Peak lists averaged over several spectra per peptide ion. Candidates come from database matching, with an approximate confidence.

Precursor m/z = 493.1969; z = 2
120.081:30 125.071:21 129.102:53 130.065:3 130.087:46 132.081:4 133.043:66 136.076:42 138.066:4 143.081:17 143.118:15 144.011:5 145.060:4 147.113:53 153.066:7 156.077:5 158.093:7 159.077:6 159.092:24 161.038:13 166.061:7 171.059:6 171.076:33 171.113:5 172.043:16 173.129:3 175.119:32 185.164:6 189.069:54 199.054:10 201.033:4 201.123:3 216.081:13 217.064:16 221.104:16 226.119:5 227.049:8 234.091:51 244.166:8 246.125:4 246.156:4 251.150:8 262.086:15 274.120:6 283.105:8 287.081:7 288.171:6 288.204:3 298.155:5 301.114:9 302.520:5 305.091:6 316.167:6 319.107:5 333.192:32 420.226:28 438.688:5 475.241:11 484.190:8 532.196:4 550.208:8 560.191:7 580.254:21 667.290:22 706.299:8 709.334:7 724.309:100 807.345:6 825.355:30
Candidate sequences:
- C(+57.02)TGSC(+57.02)SWK (prob. 99%)
Theoretical neutral mass: 984.3793 Da
Share of listed intensity explained: 54%
Bond coverage: 7 of 7
Annotated peaks: y1-H2O 129.10; y1-NH3 130.09; a1 133.04; GS internal 145.06; y1 147.11; TG internal 159.08; imm W 159.09; a2 234.09; SW-CO internal 246.13; b2 262.09; SW internal 274.12; GSC(+57.02)-H2O internal 287.08; GSC(+57.02) internal 305.09; y2-NH3 316.17; b3 319.11; y2 333.19; y3 420.23; precursor-H2O^2 484.19; y4 580.25; y5 667.29; y6-H2O 706.30; y6 724.31; y7-H2O 807.35; y7 825.36

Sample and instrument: Sample origin: Escherichia coli. Method used for fragmentation: HCD.